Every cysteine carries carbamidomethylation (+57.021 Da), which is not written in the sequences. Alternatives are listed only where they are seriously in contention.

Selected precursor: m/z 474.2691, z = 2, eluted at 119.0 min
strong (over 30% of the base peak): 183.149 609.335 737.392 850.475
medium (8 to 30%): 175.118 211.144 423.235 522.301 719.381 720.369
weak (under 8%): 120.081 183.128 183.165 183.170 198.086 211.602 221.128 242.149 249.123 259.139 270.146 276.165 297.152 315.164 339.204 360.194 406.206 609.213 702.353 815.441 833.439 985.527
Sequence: PIQSVFTR
Confidence in the match: very high
Calculated monoisotopic mass: 946.5236 Da | Mass error: +0.0 ppm | Share of listed intensity explained: 96% | Taxon: Homo sapiens | Residues the ladder does not order: none
Explained peaks: 120.08 (imm. F), 175.12 (y1), 183.15 (a2), 211.14 (b2), 221.13 (internal-FT-CO), 242.15 (internal-IQ), 249.12 (internal-FT), 259.14 (y2-NH3), 276.17 (y2), 297.15 (internal-QSV-H2O), 315.16 (internal-QSV), 339.20 (b3), 360.19 (y6-H2O++), 406.21 (y3-NH3), 423.24 (y3), 522.30 (y4), 609.34 (y5), 719.38 (y6-H2O), 720.37 (y6-NH3), 737.39 (y6), 833.44 (y7-NH3), 850.48 (y7)

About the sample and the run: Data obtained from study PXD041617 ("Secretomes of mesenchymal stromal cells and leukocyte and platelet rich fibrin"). The sample material stems from Homo sapiens. Conditions of this sample: material: L-PRF conditioned medium; extract: conditioned medium, 3 kDa ultrafiltration. The protein sample was treated with trypsin for digestion. Recorded with HCD fragmentation (instrument: LTQ Orbitrap Elite).